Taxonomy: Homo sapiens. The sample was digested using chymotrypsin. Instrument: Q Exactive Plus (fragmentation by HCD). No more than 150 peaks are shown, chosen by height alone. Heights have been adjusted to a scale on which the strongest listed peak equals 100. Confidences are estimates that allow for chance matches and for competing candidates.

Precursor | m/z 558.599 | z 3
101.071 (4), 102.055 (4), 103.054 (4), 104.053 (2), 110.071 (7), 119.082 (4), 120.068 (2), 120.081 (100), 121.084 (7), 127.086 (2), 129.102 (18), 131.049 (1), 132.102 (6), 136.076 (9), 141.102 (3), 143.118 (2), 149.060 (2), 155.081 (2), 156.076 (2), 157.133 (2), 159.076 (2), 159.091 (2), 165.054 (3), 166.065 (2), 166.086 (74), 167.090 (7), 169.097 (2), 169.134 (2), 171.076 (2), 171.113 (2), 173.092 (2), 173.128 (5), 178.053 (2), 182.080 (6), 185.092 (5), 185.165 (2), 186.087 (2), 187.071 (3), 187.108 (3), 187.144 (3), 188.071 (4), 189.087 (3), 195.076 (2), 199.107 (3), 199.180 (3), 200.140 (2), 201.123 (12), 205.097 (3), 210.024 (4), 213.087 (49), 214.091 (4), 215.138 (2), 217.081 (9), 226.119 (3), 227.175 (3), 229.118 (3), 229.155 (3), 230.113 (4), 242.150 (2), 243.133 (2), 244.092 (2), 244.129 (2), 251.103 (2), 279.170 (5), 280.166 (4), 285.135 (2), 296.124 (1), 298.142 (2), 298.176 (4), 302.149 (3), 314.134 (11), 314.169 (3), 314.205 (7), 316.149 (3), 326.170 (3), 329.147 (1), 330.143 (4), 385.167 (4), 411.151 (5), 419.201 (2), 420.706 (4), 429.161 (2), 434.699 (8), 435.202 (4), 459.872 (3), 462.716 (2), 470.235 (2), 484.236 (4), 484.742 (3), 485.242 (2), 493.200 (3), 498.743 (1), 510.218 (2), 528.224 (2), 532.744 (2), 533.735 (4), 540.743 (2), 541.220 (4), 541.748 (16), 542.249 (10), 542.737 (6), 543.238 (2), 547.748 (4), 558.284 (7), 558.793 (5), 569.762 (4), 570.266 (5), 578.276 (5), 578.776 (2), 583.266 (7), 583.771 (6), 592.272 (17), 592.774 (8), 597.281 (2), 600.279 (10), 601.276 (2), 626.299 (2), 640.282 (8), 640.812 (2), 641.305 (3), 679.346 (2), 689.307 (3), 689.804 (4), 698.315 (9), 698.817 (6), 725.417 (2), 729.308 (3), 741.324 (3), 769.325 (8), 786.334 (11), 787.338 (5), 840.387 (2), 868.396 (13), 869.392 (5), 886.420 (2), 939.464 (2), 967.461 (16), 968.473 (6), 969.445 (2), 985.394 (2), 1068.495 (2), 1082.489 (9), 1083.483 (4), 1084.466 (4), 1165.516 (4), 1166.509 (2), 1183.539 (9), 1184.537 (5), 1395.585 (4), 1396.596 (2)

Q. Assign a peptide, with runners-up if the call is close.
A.
#1 DKC[Carbamidomethyl]HVEVVDTPDIF - firm

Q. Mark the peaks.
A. imm. E (102.055), imm. H (110.071), imm. F (120.081), imm. F isotope (121.084), y1 (166.086), y1 isotope (167.090), int. TP-CO (171.113), int. PD-CO (185.092), int. DT-CO (189.087), int. TP (199.107), int. VE-CO (201.123), int. PD (213.087), int. PD isotope (214.091), int. DT (217.081), b2-H2O (226.119), int. VE (229.118), b2 (244.129), y2 (279.170), int. DTP-H2O (296.124), int. DTP (314.134), int. VVD (314.169), int. VDT (316.149), int. PDI (326.170), b6++ (385.167), int. DTPD (429.161), b7++ (434.699), b7++ isotope (435.202), b8++ (484.236), b8++ isotope (484.742), b8++ 2nd isotope (485.242), b9-H2O++ (532.744), b4 (541.220), b9++ (541.748), b9++ isotope (542.249), b10-H2O++ (583.266), b10-H2O++ isotope (583.771), b10++ (592.272), b10++ isotope (592.774), b5 (640.282), y6-H2O (689.307), b12-NH3++ (689.804), b12++ (698.315), b12++ isotope (698.817), b6 (769.325), b7 (868.396), b7 isotope (869.392), a8 (939.464), b8 (967.461), b9 (1082.489), b9 isotope (1083.483), b10-H2O (1165.516), b10 (1183.539), b10 isotope (1184.537)

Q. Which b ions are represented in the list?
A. b2, b4, b5, b6, b7, b8, b9, b10 and b12.

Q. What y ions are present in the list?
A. y1 and y2.